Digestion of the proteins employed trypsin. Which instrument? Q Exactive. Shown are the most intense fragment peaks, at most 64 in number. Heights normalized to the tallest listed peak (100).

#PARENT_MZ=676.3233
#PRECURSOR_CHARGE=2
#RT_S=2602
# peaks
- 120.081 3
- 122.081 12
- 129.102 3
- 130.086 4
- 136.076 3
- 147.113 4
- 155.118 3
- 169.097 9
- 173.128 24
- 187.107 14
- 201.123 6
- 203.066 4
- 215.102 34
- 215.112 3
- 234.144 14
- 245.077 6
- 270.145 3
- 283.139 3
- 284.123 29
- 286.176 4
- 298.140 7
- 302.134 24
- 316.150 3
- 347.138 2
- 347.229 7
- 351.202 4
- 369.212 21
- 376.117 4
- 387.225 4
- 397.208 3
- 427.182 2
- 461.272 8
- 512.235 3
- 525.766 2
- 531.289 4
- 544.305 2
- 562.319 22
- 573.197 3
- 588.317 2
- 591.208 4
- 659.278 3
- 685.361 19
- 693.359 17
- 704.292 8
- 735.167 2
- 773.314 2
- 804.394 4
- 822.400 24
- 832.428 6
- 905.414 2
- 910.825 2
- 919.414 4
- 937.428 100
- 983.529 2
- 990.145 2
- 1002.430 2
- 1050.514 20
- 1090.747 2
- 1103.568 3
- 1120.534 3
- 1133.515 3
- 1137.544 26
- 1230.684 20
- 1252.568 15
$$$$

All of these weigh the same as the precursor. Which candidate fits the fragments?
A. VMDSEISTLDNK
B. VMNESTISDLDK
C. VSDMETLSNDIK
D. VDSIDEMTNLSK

D. Count the b and y ions that match: 2 for A, 2 for B, 6 for C and 13 for D.

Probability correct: 0.99
Annotation: 129.102 y1-H2O | 130.086 y1-NH3 | 147.113 y1 | 173.128 internal SI-CO | 187.107 a2 | 201.123 internal SI | 203.066 internal DS | 215.102 b2 | 234.144 y2 | 245.077 internal DE | 284.123 b3-H2O | 298.140 internal DSI-H2O | 302.134 b3 | 316.150 internal DSI | 347.138 internal MTN | 347.229 y3 | 376.117 internal DEM | 397.208 b4-H2O | 461.272 y4 | 512.235 b5-H2O | 544.305 y5-H2O | 562.319 y5 | 693.359 y6 | 804.394 y7-H2O | 822.400 y7 | 919.414 y8-H2O | 937.428 y8 | 1050.514 y9 | 1137.544 y10 | 1252.568 y11